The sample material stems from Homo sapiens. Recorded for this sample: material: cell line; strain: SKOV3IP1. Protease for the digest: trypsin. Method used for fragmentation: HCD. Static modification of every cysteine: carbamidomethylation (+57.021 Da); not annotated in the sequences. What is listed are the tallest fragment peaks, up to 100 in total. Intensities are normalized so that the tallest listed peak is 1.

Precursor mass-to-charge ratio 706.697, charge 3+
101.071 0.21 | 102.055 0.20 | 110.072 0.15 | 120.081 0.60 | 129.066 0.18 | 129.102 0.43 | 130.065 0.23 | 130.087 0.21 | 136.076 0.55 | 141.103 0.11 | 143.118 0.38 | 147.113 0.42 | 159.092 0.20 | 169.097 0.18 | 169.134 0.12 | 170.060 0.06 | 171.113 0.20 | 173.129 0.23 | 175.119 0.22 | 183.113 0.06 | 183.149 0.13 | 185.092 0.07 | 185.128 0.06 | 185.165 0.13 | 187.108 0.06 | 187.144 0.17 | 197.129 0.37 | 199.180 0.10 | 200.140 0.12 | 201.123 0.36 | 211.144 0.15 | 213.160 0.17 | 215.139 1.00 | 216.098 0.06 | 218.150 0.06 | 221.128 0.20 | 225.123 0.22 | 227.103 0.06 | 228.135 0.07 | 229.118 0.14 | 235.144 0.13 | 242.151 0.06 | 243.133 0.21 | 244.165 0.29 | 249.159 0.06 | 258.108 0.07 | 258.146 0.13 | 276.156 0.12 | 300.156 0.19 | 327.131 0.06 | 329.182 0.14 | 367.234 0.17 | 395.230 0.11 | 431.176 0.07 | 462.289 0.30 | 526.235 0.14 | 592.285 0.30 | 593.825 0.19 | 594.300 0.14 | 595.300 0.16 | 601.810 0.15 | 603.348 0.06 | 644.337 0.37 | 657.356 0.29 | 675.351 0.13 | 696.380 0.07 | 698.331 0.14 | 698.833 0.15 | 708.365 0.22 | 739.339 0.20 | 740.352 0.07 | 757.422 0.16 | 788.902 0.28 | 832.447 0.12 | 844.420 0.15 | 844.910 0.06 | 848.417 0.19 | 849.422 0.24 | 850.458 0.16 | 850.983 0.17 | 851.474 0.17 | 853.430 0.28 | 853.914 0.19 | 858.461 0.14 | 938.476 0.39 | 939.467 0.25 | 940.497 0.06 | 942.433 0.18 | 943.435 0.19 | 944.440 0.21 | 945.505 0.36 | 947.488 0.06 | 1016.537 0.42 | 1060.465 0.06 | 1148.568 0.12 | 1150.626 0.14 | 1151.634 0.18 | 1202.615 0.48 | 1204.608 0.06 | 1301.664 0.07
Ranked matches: {"EIGLESSTVWASTLPRDEK": "99%"}
Elemental formula: C92H148N24O33; Bonds covered: 13 of 18; From protein: Dystonin (DST, Q03001); Position in protein: 3338-3356; Species: Homo sapiens; Precursor neutral mass: 2117.069 Da
Matched peaks: 147.11 = y1 +K, 276.16 = y2 +E, 644.34 = y5 +PRD, 757.42 = y6 +L, 858.46 = y7 +T, 945.51 = y8 +S, 1016.54 = y9 +A, 1202.62 = y10 +W, 601.81 = y10(2+), 1301.66 = y11 +V, 788.90 = y14(2+) +SST, 853.43 = y15(2+) +E, 938.48 = y17(2+) +GL, 243.13 = b2 +EI, 300.16 = b3 +G, 129.10 = y1-H2O, 130.09 = y1-NH3, 258.15 = y2-H2O, 844.42 = y15-H2O(2+), 844.91 = y15-NH3(2+), 225.12 = b2-H2O, 395.23 = b4-H2O, 698.33 = b7-H2O, 102.06 = a1, 215.14 = a2, 159.09 = immonium W